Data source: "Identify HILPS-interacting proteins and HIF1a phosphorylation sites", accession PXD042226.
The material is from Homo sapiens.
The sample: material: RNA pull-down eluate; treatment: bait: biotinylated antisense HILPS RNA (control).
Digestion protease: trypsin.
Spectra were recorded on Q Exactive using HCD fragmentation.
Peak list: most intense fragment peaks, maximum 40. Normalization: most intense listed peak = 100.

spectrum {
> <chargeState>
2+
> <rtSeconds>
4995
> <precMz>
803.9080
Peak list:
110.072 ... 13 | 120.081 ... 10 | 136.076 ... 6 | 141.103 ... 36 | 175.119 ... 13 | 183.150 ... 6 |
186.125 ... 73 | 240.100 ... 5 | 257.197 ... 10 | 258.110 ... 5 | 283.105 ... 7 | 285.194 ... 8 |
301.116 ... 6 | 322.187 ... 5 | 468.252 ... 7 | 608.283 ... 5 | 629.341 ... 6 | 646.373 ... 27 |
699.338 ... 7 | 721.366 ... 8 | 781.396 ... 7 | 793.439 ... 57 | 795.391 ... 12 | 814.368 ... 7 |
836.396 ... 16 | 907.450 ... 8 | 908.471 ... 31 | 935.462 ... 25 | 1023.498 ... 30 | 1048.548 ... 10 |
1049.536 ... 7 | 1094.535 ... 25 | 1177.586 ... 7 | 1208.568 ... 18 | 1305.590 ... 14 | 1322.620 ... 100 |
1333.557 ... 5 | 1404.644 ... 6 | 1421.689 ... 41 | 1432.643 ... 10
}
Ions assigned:
175.12	y1
322.19	y2
646.37	y5
793.44	y6
908.47	y7
1023.50	y8
1094.54	y9
1208.57	y10
1322.62	y11
1421.69	y12
186.13	b1
285.19	b2
699.34	b6
814.37	b7
629.34	y5-NH3
1305.59	y11-NH3
1404.64	y12-NH3
257.20	a2
795.39	prec-NH3 2+
301.12	internal NAD
120.08	immonium F
Suggested sequence: [Carbamidomethyl]-KVNNADDFPNLFR, probability 0.70; or K[Carbamidomethyl]VNNADDFPNLFR, probability 0.20
Source protein: Acetyl-CoA carboxylase 1 (ACACA, Q13085)
Location: 323-335
Precursor neutral mass: 1605.801 Da